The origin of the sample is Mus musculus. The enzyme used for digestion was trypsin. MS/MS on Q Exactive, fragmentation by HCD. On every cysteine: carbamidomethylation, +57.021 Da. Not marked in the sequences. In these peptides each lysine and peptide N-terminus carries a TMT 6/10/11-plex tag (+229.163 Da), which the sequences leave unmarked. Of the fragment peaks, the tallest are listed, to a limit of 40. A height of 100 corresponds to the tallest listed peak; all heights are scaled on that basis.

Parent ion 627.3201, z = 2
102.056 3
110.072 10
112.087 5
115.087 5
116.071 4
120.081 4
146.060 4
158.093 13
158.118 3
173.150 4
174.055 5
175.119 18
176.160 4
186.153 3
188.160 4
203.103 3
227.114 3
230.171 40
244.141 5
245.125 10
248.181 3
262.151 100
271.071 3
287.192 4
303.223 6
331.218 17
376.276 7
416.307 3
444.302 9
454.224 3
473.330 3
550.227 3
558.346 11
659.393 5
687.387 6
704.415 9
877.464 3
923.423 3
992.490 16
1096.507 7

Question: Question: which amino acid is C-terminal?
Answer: It is arginine (R).

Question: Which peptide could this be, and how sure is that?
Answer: TLNEW[Trp->Kynurenin]DSR 90%

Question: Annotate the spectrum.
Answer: 262.151 = y2, 230.171 = intact tag, 175.119 = y1, 331.218 = b1, 992.490 = b6, 158.093 = y1-NH3, 558.346 = b3, 245.125 = y2-NH3, 444.302 = b2, 687.387 = b4, 303.223 = a1, 112.087 = imm. R-NH3, 659.393 = a4, 244.141 = y2-H2O, 877.464 = b5, 550.227 = y4-NH3, 102.056 = imm. E, 416.307 = a2, 923.423 = y7

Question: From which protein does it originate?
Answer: Eukaryotic translation initiation factor 3 subunit D (Eif3d, O70194), residues 395 to 402.